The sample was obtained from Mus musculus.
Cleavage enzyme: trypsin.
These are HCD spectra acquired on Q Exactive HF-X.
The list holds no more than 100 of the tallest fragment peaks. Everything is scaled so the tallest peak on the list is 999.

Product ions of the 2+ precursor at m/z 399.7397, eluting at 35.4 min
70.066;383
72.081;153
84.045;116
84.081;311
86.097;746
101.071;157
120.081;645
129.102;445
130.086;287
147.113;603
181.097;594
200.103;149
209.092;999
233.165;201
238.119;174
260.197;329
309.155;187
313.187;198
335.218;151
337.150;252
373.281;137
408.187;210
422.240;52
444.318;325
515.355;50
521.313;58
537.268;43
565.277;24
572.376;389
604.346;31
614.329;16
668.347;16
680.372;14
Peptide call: EPGAALLK, probability 99%
Modified residues: none
Chemical formula: C36H63N9O11
Calculated monoisotopic mass: 797.4647 Da
Neutral mass: 797.465 Da
Assignments: y1 = 147.113 | y2 = 260.197 | y3 = 373.281 | y4 = 444.318 | y5 = 515.355 | y6 = 572.376 | y7++ = 335.218 | y1-H2O = 129.102 | y1-NH3 = 130.086 | b2-H2O = 209.092 | b4-H2O = 337.150 | b5-H2O = 408.187 | GAA internal = 200.103 | GAAL internal = 313.187 | imm P = 70.066 | imm E-H2O = 84.045 | imm K-NH3 = 84.081 | imm L/I = 86.097